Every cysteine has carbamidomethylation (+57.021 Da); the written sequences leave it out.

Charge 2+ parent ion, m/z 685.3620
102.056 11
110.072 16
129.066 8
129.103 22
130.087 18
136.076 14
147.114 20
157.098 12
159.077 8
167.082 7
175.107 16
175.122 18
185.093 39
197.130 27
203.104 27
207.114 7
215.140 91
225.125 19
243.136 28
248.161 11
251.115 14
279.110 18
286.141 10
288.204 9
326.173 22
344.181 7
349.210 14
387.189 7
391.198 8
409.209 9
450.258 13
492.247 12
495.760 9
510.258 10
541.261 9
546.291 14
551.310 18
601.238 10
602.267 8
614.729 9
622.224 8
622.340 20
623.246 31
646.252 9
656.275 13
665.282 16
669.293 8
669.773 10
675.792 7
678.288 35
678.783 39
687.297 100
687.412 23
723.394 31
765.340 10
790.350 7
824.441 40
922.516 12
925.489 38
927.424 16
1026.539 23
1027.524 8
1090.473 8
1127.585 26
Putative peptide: ELTTTTTATTTTK - near certain
Modified residues: none
Chemical formula: C56H100N14O25
Calculated monoisotopic mass: 1368.6984 Da
Matched intensity: 40%
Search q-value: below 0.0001
Source protein: PhoD-like phosphatase domain-containing protein (CAALFM_C504950CA, A0A1D8PP33)
Protein's organism: Candida albicans
Labelled peaks:
- y1 +K, 147.11
- y2 +T, 248.16
- y3 +T, 349.21
- y4 +T, 450.26
- y5 +T, 551.31
- y6 +A, 622.34
- y7 +T, 723.39
- y8 +T, 824.44
- y9 +T, 925.49
- y10 +T, 1026.54
- y11 +T, 1127.59
- b2 +EL, 243.14
- b3 +T, 344.18
- y1-H2O, 129.10
- y1-NH3, 130.09
- b2-H2O, 225.13
- b3-H2O, 326.17
- a1, 102.06
- a2, 215.14

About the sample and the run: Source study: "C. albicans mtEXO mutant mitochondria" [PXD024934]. The sample is from Candida albicans. Sample conditions: material: isolated mitochondria; extract: FASP trypsin digest. Protease for the digest: trypsin. Mass spectrometer LTQ Orbitrap Elite, fragmentation HCD.